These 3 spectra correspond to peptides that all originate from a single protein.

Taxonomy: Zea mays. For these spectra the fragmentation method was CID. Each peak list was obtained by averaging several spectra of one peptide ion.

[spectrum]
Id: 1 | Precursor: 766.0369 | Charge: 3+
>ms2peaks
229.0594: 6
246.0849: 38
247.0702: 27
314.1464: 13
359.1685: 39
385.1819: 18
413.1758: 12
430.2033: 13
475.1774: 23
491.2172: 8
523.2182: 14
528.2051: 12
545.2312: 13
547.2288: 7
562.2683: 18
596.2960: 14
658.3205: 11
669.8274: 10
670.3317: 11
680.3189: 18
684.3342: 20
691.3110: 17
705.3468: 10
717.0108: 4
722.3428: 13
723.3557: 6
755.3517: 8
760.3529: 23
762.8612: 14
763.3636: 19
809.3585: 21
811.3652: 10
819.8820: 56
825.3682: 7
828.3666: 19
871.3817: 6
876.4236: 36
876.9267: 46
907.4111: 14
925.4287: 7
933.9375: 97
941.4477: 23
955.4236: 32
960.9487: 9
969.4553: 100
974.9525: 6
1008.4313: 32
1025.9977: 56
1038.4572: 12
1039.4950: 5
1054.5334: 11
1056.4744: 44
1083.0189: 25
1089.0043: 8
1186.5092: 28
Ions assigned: 562.2683 y5, 691.3110 y6 +E, 828.3666 y7 +H, 941.4477 y8 +L, 1054.5334 y9 +L, 596.2960 y10^2 +H, 669.8274 y11^2 +F, 705.3468 y12^2 +A, 762.8612 y13^2 +D, 819.8820 y14^2 +N, 876.4236 y15^2 +I, 933.9375 y16^2 +D, 969.4553 y17^2 +A, 1025.9977 y18^2 +L, 684.3342 y18^3, 1083.0189 y19^2 +N, 722.3428 y19^3, 246.0849 b2 +MN, 359.1685 b3 +L, 430.2033 b4 +A, 545.2312 b5 +D, 658.3205 b6 +I, 925.4287 y16-NH3^2, 960.9487 y17-NH3^2, 229.0594 b2-NH3, 413.1758 b4-NH3, 528.2051 b5-NH3, 760.3529 precursor-NH3^3, 670.3317 y11^2+i, 763.3636 y13^2+i, 876.9267 y15^2+i
Peptide candidates:
- MNLADINDAFHLLHEGGC[+57.0215]LR, secure

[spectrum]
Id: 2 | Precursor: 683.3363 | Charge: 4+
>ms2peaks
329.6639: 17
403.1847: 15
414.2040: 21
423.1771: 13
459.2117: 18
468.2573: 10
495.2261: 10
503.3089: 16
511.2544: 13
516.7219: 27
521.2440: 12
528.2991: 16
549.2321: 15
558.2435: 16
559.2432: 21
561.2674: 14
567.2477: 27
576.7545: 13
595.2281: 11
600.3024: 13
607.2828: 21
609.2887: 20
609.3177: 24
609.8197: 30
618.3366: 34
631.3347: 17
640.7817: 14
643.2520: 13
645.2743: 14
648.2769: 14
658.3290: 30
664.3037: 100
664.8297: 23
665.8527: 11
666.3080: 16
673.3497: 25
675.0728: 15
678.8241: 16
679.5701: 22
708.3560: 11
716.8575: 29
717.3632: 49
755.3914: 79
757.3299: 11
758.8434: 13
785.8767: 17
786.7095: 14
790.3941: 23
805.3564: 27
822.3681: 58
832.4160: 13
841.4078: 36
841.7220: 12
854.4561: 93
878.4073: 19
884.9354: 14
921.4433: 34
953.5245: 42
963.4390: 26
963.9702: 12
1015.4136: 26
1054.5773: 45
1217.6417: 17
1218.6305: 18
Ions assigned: 503.3089 y5, 618.3366 y6 +D, 755.3914 y7 +H, 854.4561 y8 +V, 953.5245 y9 +V, 1054.5773 y10 +T, 1217.6417 y11 +Y, 609.3177 y11^2, 673.3497 y12^2 +Q, 716.8575 y13^2 +S, 790.3941 y14^2 +F, 878.4073 y23^3, 511.2544 b4, 658.3290 b5 +F, 329.6639 b5^2, 805.3564 b6 +M[+15.9949], 403.1847 b6^2, 963.4390 b8 +GT, 757.3299 b13^2, 468.2573 y9-H2O^2, 600.3024 y11-H2O^2, 664.8297 y12-NH3^2, 708.3560 y13-NH3^2, 832.4160 y15-NH3^2, 516.7219 b9-H2O^2, 567.2477 b10-H2O^2, 640.7817 b11-H2O^2, 678.8241 precursor-H2O^4, 414.2040 IYH internal, 423.1771 STFS internal, 561.2674 IYHF internal, 595.2281 YHFM[+15.9949] internal, 609.8197 y11^2+i, 717.3632 y13^2+i, 1218.6305 y11+i
Peptide candidates:
- PIYHFM[+15.9949]GTSTFSQYTVVHDVSVAK, secure

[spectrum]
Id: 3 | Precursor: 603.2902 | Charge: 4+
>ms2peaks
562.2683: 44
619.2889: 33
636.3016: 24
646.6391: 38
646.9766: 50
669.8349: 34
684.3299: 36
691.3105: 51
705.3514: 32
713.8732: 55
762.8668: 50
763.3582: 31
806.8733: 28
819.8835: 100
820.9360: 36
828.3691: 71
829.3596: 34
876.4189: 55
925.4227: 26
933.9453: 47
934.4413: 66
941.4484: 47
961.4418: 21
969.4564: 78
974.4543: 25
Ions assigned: 562.2683 y5, 691.3105 y6 +E, 828.3691 y7 +H, 941.4484 y8 +L, 669.8349 y11^2 +FHL, 705.3514 y12^2 +A, 762.8668 y13^2 +D, 819.8835 y14^2 +N, 876.4189 y15^2 +I, 933.9453 y16^2 +D, 969.4564 y17^2 +A, 646.6391 y17^3, 684.3299 y18^3 +L, 925.4227 y16-NH3^2, 646.9766 y17^3+i, 763.3582 y13^2+i, 829.3596 y7+i, 934.4413 y16^2+i
Peptide candidates:
- NMNLADINDAFHLLHEGGC[+57.0215]LR, secure

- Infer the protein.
  Alcohol dehydrogenase class-3 (FDH, P93629).

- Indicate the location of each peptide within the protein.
  PIYHFMGTSTFSQYTVVHDVSVAK (141-164), NMNLADINDAFHLLHEGGCLR (354-374), MNLADINDAFHLLHEGGCLR (355-374).

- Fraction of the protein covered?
  Of 381 residues, they cover 45 (12%).